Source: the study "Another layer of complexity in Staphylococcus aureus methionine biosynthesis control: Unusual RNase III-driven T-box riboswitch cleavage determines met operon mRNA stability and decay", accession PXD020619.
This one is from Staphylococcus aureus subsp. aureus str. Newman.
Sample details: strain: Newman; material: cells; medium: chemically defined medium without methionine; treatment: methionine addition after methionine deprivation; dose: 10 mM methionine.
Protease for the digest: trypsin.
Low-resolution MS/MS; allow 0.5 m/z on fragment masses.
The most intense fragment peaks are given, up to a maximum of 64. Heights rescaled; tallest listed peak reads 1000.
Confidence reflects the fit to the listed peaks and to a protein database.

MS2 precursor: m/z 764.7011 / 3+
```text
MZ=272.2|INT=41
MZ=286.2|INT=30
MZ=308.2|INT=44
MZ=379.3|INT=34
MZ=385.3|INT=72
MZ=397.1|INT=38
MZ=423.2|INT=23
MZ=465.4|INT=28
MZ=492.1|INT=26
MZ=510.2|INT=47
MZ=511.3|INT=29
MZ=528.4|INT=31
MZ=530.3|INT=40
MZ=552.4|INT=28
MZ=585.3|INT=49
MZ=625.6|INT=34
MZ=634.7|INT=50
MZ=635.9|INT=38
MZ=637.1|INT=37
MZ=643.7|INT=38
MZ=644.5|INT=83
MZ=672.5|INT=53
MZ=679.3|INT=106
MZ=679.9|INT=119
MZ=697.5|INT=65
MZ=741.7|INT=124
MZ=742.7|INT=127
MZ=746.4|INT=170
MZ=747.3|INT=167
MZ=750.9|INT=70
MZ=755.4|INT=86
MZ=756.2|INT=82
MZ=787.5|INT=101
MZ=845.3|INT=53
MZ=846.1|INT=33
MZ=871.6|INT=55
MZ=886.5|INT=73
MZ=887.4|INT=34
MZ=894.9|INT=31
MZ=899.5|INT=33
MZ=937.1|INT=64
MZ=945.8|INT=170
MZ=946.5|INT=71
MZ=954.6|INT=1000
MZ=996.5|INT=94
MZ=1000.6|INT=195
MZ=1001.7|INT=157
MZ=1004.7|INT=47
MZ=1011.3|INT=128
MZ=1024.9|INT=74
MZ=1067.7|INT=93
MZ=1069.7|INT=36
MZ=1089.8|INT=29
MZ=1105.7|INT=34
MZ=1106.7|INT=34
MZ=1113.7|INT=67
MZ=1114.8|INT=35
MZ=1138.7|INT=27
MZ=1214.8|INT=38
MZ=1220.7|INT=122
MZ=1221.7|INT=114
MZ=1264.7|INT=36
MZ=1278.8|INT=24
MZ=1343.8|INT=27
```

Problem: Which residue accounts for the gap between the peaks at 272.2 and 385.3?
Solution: The spacing of 113.1 matches leucine or isoleucine (L/I), whose residue mass is 113.1.

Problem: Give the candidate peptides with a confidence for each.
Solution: SALLPSSTAADYDENLNNNFK(+8.01)
Assignment confidence: 99%

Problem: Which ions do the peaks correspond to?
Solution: 272.2 b3, 385.3 b4, 530.3 y4, 644.5 y5, 697.5 y11++, 871.6 y7, 899.5 b10, 945.8 y17-H2O++, 954.6 y17++, 1000.6 y8, 1001.7 y8 isotope, 1011.3 y18++, 1067.7 y19++, 1069.7 b20++, 1278.8 y10

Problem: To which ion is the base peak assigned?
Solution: For m/z 954.6, the assignment is y17++: the last 17 residues (PSSTAADYDENLNNNFK), charge 2+.

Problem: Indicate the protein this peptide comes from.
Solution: CamS sex pheromone cAM373 (camS, A0A0H3KHJ9), residues 284 to 304.

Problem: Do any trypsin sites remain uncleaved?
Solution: Missed cleavages: none.

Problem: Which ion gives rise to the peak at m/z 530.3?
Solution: The peak at m/z 530.3 is the ion y4, which here means the last 4 residues (NNFK), charge 1+.